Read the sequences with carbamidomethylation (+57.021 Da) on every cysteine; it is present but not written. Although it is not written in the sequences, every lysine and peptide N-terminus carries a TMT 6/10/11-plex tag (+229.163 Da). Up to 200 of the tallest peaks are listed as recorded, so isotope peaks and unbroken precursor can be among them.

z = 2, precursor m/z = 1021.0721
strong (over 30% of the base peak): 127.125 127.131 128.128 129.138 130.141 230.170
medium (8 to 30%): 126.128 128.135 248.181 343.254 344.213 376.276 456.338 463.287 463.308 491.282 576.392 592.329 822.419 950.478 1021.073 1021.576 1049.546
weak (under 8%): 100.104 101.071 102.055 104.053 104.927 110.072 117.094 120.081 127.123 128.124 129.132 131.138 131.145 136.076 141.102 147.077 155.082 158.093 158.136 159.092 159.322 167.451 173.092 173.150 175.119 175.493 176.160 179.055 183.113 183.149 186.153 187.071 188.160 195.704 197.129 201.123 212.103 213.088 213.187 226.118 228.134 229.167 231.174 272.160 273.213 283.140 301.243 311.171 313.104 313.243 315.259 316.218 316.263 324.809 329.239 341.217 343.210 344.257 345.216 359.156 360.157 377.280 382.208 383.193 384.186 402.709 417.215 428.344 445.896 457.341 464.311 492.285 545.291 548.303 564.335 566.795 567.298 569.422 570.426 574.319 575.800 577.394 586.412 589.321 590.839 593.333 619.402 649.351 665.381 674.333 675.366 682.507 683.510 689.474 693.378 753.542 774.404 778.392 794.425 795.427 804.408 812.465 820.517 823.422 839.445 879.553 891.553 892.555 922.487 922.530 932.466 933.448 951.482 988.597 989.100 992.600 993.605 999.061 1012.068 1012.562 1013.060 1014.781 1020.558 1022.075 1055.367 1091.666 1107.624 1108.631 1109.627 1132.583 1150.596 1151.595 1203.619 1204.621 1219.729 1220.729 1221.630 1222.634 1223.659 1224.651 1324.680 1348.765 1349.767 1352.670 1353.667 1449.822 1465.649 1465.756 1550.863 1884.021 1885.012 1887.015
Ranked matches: {"NFTTEQVTAMLLSK": "99%"}
Calculated mass: 2040.1331 Da
Cleavages seen: 13 of 13
Order not fixed by the main ion series: none
Peaks accounted for: [(101.071, "imm Q"), (102.055, "imm E"), (104.053, "imm M"), (120.081, "imm F"), (126.128, "reporter ion"), (127.123, "reporter ion"), (127.125, "reporter ion"), (127.131, "reporter ion"), (128.124, "reporter ion"), (128.128, "reporter ion"), (128.135, "reporter ion"), (129.132, "reporter ion"), (129.138, "reporter ion"), (130.141, "reporter ion"), (131.138, "reporter ion"), (131.145, "reporter ion"), (155.082, "internal TA-H2O"), (173.092, "internal TA"), (183.113, "internal VT-H2O"), (201.123, "internal VT"), (228.134, "internal QV"), (230.170, "tag ion"), (231.174, "tag ion M+1"), (272.160, "internal VTA"), (316.218, "a(1)"), (344.213, "b(1)"), (345.216, "b(1) M+1"), (359.156, "internal TEQ"), (376.276, "y(1)"), (377.280, "y(1) M+1"), (417.215, "internal TAML"), (463.287, "a(2)"), (463.308, "y(2)"), (464.311, "y(2) M+1"), (491.282, "b(2)"), (492.285, "b(2) M+1"), (564.335, "a(3)"), (574.319, "b(3)-H2O"), (576.392, "y(3)"), (577.394, "y(3) M+1"), (592.329, "b(3)"), (593.333, "b(3) M+1"), (665.381, "a(4)"), (675.366, "b(4)-H2O"), (689.474, "y(4)"), (693.378, "b(4)"), (794.425, "a(5)"), (795.427, "a(5) M+1"), (804.408, "b(5)-H2O"), (820.517, "y(5)"), (822.419, "b(5)"), (823.422, "b(5) M+1"), (891.553, "y(6)"), (892.555, "y(6) M+1"), (922.487, "a(6)"), (932.466, "b(6)-H2O"), (933.448, "b(6)-NH3"), (950.478, "b(6)"), (951.482, "b(6) M+1"), (992.600, "y(7)"), (993.605, "y(7) M+1"), (1012.068, "parent-H2O++"), (1012.562, "parent-NH3++"), (1013.060, "parent-NH3++ M+1"), (1021.073, "parent++"), (1021.576, "parent++ M+1"), (1022.075, "parent++ M+2"), (1049.546, "b(7)"), (1091.666, "y(8)"), (1132.583, "b(8)-H2O"), (1150.596, "b(8)"), (1151.595, "b(8) M+1"), (1203.619, "b(9)-H2O"), (1204.621, "b(9)-H2O M+1"), (1219.729, "y(9)"), (1220.729, "y(9) M+1"), (1221.630, "b(9)"), (1222.634, "b(9) M+1"), (1324.680, "a(10)"), (1348.765, "y(10)"), (1349.767, "y(10) M+1"), (1352.670, "b(10)"), (1353.667, "b(10) M+1"), (1449.822, "y(11)"), (1465.756, "b(11)"), (1550.863, "y(12)")]

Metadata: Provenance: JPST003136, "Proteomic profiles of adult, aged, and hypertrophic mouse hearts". In terms of species, the sample is from Mus musculus. Sample details: strain: C57BL/6J; material: heart left ventricle. Digested with trypsin. Precursors were fragmented using HCD; instrument: Q Exactive.